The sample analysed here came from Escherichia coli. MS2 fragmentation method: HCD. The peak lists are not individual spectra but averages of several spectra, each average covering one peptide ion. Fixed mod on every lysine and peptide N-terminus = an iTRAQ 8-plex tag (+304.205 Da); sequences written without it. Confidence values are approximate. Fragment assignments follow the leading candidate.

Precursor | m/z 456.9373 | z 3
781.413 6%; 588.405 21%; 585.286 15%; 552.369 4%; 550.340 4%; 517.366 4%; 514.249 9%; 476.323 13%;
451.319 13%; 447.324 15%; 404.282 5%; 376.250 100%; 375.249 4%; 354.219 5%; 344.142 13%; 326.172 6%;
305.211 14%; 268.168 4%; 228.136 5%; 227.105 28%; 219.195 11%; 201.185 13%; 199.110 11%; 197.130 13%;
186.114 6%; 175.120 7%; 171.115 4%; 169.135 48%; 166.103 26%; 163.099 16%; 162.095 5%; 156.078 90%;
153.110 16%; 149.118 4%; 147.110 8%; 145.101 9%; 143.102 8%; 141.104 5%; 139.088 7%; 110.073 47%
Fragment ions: 110.07 H immonium, 156.08 y1, 169.14 internal PV-CO, 171.12 internal VA, 197.13 internal PV, 228.14 internal VAG, 268.17 internal PVA, 305.21 whole tag, 344.14 y3, 376.25 b1, 447.32 a2, 514.25 y5, 585.29 y6, 588.41 b3, 781.41 y8
Matches:
- AVIPVAGLGMH, near certain, 99%
Elemental formula: C55[13C]7H105N16[15N]O15S
Monoisotopic mass: 1367.7902 Da
Matched intensity: 63%
Bond coverage: 6 of 10
From protein: UTP--glucose-1-phosphate uridylyltransferase (galF, P0AAB6)
Residues: 6-16
Organism: Escherichia coli
Order not shown by the fragments: V2-I3, P4-V5, G7-L8, G9-M10